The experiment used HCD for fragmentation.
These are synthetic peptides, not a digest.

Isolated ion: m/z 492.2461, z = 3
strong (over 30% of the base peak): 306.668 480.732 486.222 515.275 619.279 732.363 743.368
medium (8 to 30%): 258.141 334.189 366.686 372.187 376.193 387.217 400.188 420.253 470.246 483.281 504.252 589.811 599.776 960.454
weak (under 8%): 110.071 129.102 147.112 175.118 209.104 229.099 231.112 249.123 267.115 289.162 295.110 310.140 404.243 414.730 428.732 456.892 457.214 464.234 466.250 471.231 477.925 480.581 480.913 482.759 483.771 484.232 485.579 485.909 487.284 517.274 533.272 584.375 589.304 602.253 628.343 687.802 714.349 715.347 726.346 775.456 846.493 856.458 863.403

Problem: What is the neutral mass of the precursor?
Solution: The value is 1473.716 Da, the product of (m/z − 1.00728) and 3.

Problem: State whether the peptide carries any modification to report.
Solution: No.

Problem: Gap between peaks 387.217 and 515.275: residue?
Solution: For a gap of 128.058, the match is glutamine (Q), with residue mass 128.059.

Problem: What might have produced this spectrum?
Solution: RMVQPMIDQSNR (very high)

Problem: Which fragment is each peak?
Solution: 175.118 = y1; 229.099 = int. PM; 258.141 = b4 2+; 289.162 = y2; 306.668 = b5 2+; 310.140 = y5 2+; 366.686 = y6 2+; 372.187 = b6 2+; 376.193 = y3; 387.217 = b3; 428.732 = b7 2+; 457.214 = int. PMID; 470.246 = int. QPMI; 480.732 = y8 2+; 487.284 = a4; 504.252 = y4; 515.275 = b4; 602.253 = y5-NH3; 619.279 = y5; 714.349 = y6-H2O; 726.346 = b6-NH3; 732.363 = y6; 743.368 = b6; 856.458 = b7; 863.403 = y7; 960.454 = y8